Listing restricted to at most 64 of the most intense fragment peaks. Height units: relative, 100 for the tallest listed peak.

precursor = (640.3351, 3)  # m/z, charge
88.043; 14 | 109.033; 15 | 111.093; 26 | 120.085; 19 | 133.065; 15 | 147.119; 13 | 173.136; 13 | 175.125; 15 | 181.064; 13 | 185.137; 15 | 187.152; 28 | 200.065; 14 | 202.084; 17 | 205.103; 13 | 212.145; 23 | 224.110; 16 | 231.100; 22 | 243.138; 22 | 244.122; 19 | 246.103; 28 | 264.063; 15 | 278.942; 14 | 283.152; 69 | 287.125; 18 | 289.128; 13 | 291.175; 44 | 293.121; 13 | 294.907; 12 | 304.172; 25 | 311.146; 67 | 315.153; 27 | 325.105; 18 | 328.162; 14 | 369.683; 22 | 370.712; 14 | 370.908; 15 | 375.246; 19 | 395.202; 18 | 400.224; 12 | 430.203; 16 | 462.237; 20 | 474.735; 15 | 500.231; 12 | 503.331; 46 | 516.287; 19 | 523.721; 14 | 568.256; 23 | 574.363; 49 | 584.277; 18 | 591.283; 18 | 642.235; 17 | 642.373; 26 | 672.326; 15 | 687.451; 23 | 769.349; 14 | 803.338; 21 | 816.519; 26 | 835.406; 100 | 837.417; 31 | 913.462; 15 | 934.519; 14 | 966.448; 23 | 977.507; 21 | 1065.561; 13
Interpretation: LSQDNAGTTDTQIALVSGK - very likely
Formula: C79H135N23O32; Calculated mass: 1917.9643 Da; Mass error: +10.0 ppm; Bonds covered: 6 of 18; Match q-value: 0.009
Peaks accounted for:
147.119 y(1)
291.175 y(3)
503.331 y(5)
574.363 y(6)
687.451 y(7)
516.287 y(10)++
769.349 b(8)-H2O
173.136 a(2)
88.043 immonium D

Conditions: Experimental condition: organism: Leptospira biflexa; strain: serovar Patoc strain Patoc 1 (Paris); fraction: gel section 9. Proteolysis was carried out with trypsin. Data acquired on Q Exactive.